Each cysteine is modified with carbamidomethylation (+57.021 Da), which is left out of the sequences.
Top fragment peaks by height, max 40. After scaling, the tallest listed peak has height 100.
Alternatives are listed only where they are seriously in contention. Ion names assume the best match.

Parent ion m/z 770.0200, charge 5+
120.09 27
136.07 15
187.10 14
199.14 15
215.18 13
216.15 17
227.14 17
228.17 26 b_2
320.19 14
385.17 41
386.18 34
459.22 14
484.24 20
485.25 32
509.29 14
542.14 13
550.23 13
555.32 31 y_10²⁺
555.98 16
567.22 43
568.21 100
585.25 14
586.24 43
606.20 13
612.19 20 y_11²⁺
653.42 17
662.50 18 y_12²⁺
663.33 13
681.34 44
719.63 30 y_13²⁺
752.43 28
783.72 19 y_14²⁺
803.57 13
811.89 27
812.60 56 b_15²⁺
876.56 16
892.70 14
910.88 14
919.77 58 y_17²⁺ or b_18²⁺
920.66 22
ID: LNLDNLLPHHSAVAQTGGAVSQGQNTLPLTRPVIASR
Probability correct: 90%
PTMs: none
Calculated mass: 3845.0660 Da
Bonds covered: 7 of 36
Measured neutral mass: 3845.064 Da
Residues the ladder does not order: L1-N2, L3-Q15, T16-G23, P28-R37

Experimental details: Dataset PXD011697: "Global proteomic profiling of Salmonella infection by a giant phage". Derived from Salmonella phage SPN3US. Proteins were digested with trypsin. The instrument was Orbitrap Fusion Lumos. The fragment scans are low resolution (about ±0.5 m/z).